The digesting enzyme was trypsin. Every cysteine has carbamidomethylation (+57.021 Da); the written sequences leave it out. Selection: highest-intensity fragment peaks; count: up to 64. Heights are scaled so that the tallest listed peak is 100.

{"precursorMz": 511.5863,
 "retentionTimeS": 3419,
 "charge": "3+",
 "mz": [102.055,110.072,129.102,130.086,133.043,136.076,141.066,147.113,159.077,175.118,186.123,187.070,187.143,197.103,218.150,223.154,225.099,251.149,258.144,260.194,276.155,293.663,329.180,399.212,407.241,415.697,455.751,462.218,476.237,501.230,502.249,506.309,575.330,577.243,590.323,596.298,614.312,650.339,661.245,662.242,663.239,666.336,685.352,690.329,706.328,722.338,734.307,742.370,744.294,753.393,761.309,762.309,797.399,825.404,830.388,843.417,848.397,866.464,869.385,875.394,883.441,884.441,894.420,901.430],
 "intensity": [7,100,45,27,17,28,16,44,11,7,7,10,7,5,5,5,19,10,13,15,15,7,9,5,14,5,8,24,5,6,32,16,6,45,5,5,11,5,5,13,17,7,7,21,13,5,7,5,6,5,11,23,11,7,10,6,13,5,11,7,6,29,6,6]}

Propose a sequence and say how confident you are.
1. ADGKELAGTLDGEEK	99%

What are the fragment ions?
102.055 imm. E, 129.102 y1-H2O, 130.086 y1-NH3, 147.113 y1, 159.077 a2, 187.070 b2, 258.144 y2-H2O, 276.155 y2, 415.697 y8-H2O²⁺, 462.218 y4, 501.230 b5, 577.243 y5, 596.298 b6-H2O, 614.312 b6, 685.352 b7, 690.329 y6, 742.370 b8, 825.404 b9-H2O, 830.388 y8-H2O, 843.417 b9, 848.397 y8, 901.430 y9-H2O
Likely interfering peptide: HLVGVCYTEEEAK, 3+, precursor 512.25. Ions: 218.150 y2, 251.149 b2, 407.241 b4, 476.237 y4, 506.309 b5, 666.336 b6, 706.328 y6, 869.385 y7